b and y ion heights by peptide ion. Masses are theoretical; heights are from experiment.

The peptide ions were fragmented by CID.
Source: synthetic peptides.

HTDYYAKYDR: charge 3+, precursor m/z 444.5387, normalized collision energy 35
<peaks>
(175.119,18%) [y1]
(227.108,7%) [y3^2]
(239.114,7%) [b2]
(290.146,4%) [y2]
(291.156,14%) [y4^2]
(326.674,14%) [y5^2]
(354.141,36%) [b3]
(408.206,7%) [y6^2]
(453.209,57%) [y3]
(489.738,100%) [y7^2]
(517.204,18%) [b4]
(547.251,21%) [y8^2]
(579.249,18%) [b9^2]
(581.304,25%) [y4]
(597.775,46%) [y9^2]
(652.341,21%) [y5]
(680.267,14%) [b5]
(751.305,14%) [b6]
</peaks>

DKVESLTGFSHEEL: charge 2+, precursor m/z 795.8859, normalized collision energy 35
<peaks>
(244.129,3%) [b2]
(343.198,9%) [b3]
(390.187,1%) [y3]
(409.688,4%) [y7^2]
(472.240,12%) [b4]
(527.246,14%) [y4]
(559.272,6%) [b5]
(560.269,2%) [y10^2]
(601.296,4%) [b11^2]
(614.278,29%) [y5]
(665.817,39%) [b12^2]
(672.356,20%) [b6]
(674.325,4%) [y12^2]
(730.339,100%) [b13^2]
(738.372,37%) [y13^2]
(761.346,13%) [y6]
(773.404,24%) [b7]
(818.368,39%) [y7]
(830.425,5%) [b8]
(919.416,53%) [y8]
(977.494,22%) [b9]
(1032.500,15%) [y9]
(1064.526,8%) [b10]
(1119.532,37%) [y10]
(1201.585,14%) [b11]
(1248.574,32%) [y11]
(1330.627,9%) [b12]
(1347.643,25%) [y12]
</peaks>

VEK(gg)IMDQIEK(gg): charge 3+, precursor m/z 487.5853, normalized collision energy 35
<peaks>
(229.118,28%) [b2]
(252.145,8%) [y3^2]
(261.156,52%) [y1]
(292.674,4%) [b4^2]
(316.174,8%) [y4^2]
(358.194,15%) [b5^2]
(373.688,31%) [y5^2]
(390.198,37%) [y2]
(415.707,25%) [b6^2]
(439.208,21%) [y6^2]
(471.256,48%) [b3]
(479.737,26%) [b7^2]
(503.282,29%) [y3]
(536.279,52%) [b8^2]
(584.340,24%) [b4]
(600.800,19%) [b9^2]
(616.819,100%) [y8^2]
(631.341,8%) [y4]
(681.340,12%) [y9^2]
(715.381,15%) [b5]
(746.368,38%) [y5]
(830.408,7%) [b6]
(877.408,5%) [y6]
(958.466,16%) [b7]
(1071.550,2%) [b8]
</peaks>

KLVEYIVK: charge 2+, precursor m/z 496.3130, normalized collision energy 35
<peaks>
(147.113,5%) [y1]
(242.186,8%) [b2]
(246.181,9%) [y2]
(341.255,4%) [b3]
(359.265,3%) [y3]
(375.723,1%) [y6^2]
(470.297,9%) [b4]
(522.329,18%) [y4]
(633.361,6%) [b5]
(651.371,19%) [y5]
(746.445,17%) [b6]
(750.440,97%) [y6]
(845.513,27%) [b7]
(863.524,100%) [y7]
</peaks>

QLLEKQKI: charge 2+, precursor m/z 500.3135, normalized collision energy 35
<peaks>
(242.150,26%) [b2]
(260.197,15%) [y2]
(306.689,3%) [b5^2]
(355.234,15%) [b3]
(370.719,24%) [b6^2]
(379.742,21%) [y6^2]
(388.255,18%) [y3]
(434.766,100%) [b7^2]
(436.284,41%) [y7^2]
(484.277,44%) [b4]
(516.350,21%) [y4]
(612.372,9%) [b5]
(645.393,18%) [y5]
(740.430,18%) [b6]
(758.477,35%) [y6]
(868.525,15%) [b7]
(871.561,12%) [y7]
</peaks>

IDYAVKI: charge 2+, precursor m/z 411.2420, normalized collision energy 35
<peaks>
(132.102,14%) [y1]
(229.118,50%) [b2]
(260.197,14%) [y2]
(345.695,23%) [b6^2]
(354.700,59%) [y6^2]
(359.265,14%) [y3]
(392.182,9%) [b3]
(430.302,18%) [y4]
(463.219,9%) [b4]
(562.287,23%) [b5]
(593.366,100%) [y5]
(690.382,23%) [b6]
(708.393,23%) [y6]
</peaks>

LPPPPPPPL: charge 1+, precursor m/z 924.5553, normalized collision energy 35
<peaks>
(326.207,13%) [y3]
(423.260,10%) [y4]
(520.313,90%) [y5]
(617.366,8%) [y6]
(714.419,100%) [y7]
(793.461,4%) [b8]
(811.471,6%) [y8]
</peaks>

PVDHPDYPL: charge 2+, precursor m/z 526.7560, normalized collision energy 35
<peaks>
(197.128,2%) [b2]
(225.111,1%) [b4^2]
(229.155,58%) [y2]
(312.155,2%) [b3]
(392.218,15%) [y3]
(412.682,18%) [b7^2]
(428.695,1%) [y7^2]
(449.214,24%) [b4]
(461.209,90%) [b8^2]
(478.230,2%) [y8^2]
(604.298,22%) [y5]
(661.294,14%) [b6]
(741.357,2%) [y6]
(824.357,100%) [b7]
(856.384,9%) [y7]
(921.410,2%) [b8]
(955.452,3%) [y8]
</peaks>

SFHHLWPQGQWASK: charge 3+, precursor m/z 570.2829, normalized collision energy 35
<peaks>
(404.698,22%) [b6^2]
(451.230,100%) [y8^2]
(453.224,4%) [b7^2]
(491.261,2%) [y4]
(509.226,2%) [b4]
(517.254,9%) [b8^2]
(544.270,6%) [y9^2]
(545.765,1%) [b9^2]
(609.794,2%) [b10^2]
(619.320,1%) [y5]
(622.310,7%) [b5]
(669.341,2%) [y11^2]
(676.341,11%) [y6]
(737.871,9%) [y12^2]
(781.868,2%) [b13^2]
(804.400,3%) [y7]
(808.389,37%) [b6]
(901.453,17%) [y8]
</peaks>

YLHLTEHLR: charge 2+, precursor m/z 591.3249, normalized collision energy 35
<peaks>
(175.119,5%) [y1]
(277.155,2%) [b2]
(288.203,3%) [y2]
(384.722,1%) [y6^2]
(414.214,22%) [b3]
(425.262,10%) [y3]
(447.727,1%) [b7^2]
(453.251,100%) [y7^2]
(504.269,3%) [b8^2]
(509.793,6%) [y8^2]
(527.298,15%) [b4]
(554.305,14%) [y4]
(628.345,4%) [b5]
(655.352,35%) [y5]
(757.388,5%) [b6]
(768.436,30%) [y6]
(894.447,2%) [b7]
(905.495,9%) [y7]
(1007.531,6%) [b8]
</peaks>

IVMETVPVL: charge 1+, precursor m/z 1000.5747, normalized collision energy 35
<peaks>
(328.223,3%) [y3]
(344.200,3%) [b3]
(427.292,2%) [y4]
(473.243,1%) [b4]
(528.339,3%) [y5]
(574.291,7%) [b5]
(673.359,100%) [b6]
(770.412,4%) [b7]
(788.422,2%) [y7]
(869.480,13%) [b8]
(887.491,4%) [y8]
</peaks>